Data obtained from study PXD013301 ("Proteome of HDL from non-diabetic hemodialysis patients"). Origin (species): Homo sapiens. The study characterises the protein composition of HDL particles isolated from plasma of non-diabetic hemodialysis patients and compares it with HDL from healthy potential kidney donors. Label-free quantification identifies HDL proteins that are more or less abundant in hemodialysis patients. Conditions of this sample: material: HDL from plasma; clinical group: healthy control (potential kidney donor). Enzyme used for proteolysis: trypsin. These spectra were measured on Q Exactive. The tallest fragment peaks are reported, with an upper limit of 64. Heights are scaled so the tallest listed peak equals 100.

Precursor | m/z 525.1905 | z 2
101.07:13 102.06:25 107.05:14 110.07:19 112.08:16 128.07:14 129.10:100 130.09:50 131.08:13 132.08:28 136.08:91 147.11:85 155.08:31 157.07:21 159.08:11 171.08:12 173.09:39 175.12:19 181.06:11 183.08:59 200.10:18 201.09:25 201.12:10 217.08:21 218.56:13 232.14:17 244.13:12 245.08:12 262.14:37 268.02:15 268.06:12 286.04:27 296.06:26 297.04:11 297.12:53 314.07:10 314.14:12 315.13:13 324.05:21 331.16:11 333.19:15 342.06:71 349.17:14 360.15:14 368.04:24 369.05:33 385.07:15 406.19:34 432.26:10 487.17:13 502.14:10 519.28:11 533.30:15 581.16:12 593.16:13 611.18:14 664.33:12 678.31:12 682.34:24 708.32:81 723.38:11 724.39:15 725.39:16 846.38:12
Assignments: 147.11 (y1 +K); 262.14 (y2 +D); 349.17 (y3 +S); 406.19 (y4 +G); 519.28 (y5 +I); 682.34 (y6 +Y); 368.04 (b3 +E(fe)AN); 129.10 (y1-H2O); 130.09 (y1-NH3); 244.13 (y2-H2O); 331.16 (y3-H2O); 664.33 (y6-H2O); 136.08 (immonium Y)
Top hit: EANYIGSDK plus an iron(III) ion in place of three protons (+52.911 Da), site not determined
Assignment confidence: strong, 90%
Observed mass: 1048.366 Da